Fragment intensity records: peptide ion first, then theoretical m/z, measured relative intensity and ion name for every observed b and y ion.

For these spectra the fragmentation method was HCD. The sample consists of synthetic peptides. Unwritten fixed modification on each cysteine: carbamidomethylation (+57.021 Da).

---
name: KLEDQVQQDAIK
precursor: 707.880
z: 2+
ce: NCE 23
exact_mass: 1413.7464
mz_array: [147.113, 242.186, 260.197, 331.234, 371.229, 446.261, 486.256, 542.767, 574.320, 578.286, 587.291, 614.314, 634.828, 643.833, 702.378, 713.383, 801.446, 841.441, 929.505, 969.500, 1044.532, 1084.527, 1155.564, 1173.575, 1268.648, 1286.659]
intensity_array: [44, 24, 27, 49, 25, 19, 100, 24, 22, 24, 3, 3, 10, 25, 34, 25, 24, 17, 93, 3, 37, 44, 49, 59, 53, 46]
annotation: ["y1", "b2", "y2", "y3", "b3", "y4", "b4", "b9++", "y5", "b10++", "y10++", "b5", "b11++", "y11++", "y6", "b6", "y7", "b7", "y8", "b8", "y9", "b9", "b10", "y10", "b11", "y11"]

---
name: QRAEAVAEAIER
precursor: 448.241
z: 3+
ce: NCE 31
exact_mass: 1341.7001
mz_array: [175.119, 209.126, 243.127, 244.645, 278.646, 285.167, 304.162, 328.180, 344.685, 356.204, 363.698, 417.246, 485.247, 488.283, 556.284, 617.325, 655.352, 688.362, 726.389, 787.431, 855.432, 926.469]
intensity_array: [21, 2, 5, 1, 4, 1, 17, 3, 1, 5, 3, 26, 30, 62, 100, 49, 49, 59, 18, 4, 6, 1]
annotation: ["y1", "y3++", "b4++", "y4++", "b5++", "b2", "y2", "b6++", "y6++", "b3", "b7++", "y3", "b4", "y4", "b5", "y5", "b6", "y6", "b7", "y7", "b8", "b9"]

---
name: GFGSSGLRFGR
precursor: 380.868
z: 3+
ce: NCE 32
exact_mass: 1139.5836
mz_array: [175.119, 205.097, 232.140, 353.211, 379.209, 396.727, 440.243, 468.754, 762.389]
intensity_array: [4, 6, 2, 2, 9, 5, 9, 100, 2]
annotation: ["y1", "b2", "y2", "y6++", "y3", "y7++", "y8++", "y9++", "b8"]